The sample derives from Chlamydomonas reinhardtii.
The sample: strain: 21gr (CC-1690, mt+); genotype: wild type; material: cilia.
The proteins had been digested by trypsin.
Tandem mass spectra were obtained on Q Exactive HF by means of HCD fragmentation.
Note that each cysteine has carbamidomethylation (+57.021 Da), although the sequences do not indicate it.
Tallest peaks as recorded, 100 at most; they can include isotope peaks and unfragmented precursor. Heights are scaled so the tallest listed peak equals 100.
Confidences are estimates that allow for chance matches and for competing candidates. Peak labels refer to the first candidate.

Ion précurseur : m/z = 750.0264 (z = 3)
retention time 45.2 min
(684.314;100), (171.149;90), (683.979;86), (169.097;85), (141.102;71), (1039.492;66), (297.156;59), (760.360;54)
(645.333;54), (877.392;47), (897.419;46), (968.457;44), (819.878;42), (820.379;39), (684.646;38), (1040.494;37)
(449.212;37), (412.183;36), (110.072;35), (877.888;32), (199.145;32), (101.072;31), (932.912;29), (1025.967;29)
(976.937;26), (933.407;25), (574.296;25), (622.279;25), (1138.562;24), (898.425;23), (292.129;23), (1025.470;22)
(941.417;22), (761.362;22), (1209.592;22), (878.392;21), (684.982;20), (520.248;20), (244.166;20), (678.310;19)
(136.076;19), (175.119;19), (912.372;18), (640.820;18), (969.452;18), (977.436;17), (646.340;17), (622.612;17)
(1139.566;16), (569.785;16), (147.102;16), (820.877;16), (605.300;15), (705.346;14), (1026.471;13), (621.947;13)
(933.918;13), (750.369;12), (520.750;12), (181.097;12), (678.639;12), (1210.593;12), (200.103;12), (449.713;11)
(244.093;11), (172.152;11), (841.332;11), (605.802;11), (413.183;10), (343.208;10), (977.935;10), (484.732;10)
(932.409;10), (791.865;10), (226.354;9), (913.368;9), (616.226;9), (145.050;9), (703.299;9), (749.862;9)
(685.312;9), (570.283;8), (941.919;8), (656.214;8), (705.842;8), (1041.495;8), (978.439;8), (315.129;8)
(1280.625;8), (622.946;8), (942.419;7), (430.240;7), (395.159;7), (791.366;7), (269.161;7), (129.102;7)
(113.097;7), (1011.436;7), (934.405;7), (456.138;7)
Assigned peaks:
101.072: imm. Q
110.072: imm. H
141.102: int(PA-CO)
169.097: int(PA)
171.149: a2
172.152: a2 isotope
175.119: y1
199.145: b2
200.103: int(AQ)
244.093: int(QD)
297.156: int(PAQ)
315.129: int(AQD)
343.208: y3
412.183: int(PAQD)
413.183: int(PAQD) isotope
430.240: y4
449.212: y9²⁺
449.713: y9²⁺ isotope
484.732: y10²⁺
520.248: y11²⁺
520.750: y11²⁺ isotope
569.785: y12²⁺
570.283: y12²⁺ isotope
574.296: y6
605.300: y13²⁺
605.802: y13²⁺ isotope
640.820: y14²⁺
645.333: y7
646.340: y7 isotope
683.979: y22³⁺
684.314: y22³⁺ isotope
684.646: y22³⁺ 2nd isotope
684.982: y22³⁺ 3rd isotope
705.346: y15²⁺
705.842: y15²⁺ isotope
760.360: y8
761.362: y8 isotope
791.366: y17²⁺
791.865: y17²⁺ isotope
819.878: y18²⁺
820.379: y18²⁺ isotope
820.877: y18²⁺ 2nd isotope
877.392: y19²⁺
877.888: y19²⁺ isotope
878.392: y19²⁺ 2nd isotope
897.419: y9
898.425: y9 isotope
932.409: y20-H2O²⁺
932.912: y20-NH3²⁺
933.407: y20-NH3²⁺ isotope
941.417: y20²⁺
941.919: y20²⁺ isotope
942.419: y20²⁺ 2nd isotope
968.457: y10
976.937: y21²⁺
977.436: y21²⁺ isotope
977.935: y21²⁺ 2nd isotope
978.439: y21²⁺ 3rd isotope
1025.470: y22²⁺
1025.967: y22²⁺ isotope
1026.471: y22²⁺ 2nd isotope
1039.492: y11
1040.494: y11 isotope
1041.495: y11 2nd isotope
1138.562: y12
1139.566: y12 isotope
1209.592: b13
1210.593: b13 isotope
1280.625: b14
Match: VVPAQDGGDEAAVAAHDAGSSPAR
ID confidence: 99%
Not ruled out: none found
Mods: none
Chemical formula: C92H146N30O36
Precursor error: +2.6 ppm
Intensity explained: 83%
Bonds covered: 19 of 23
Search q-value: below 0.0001
From protein: PF6 protein (CHLRE_10g434400v5, Q9ATK5)
Position in protein: 2191-2214
Residues whose order the peaks leave open: G8-D9, G19-S20, P22-A23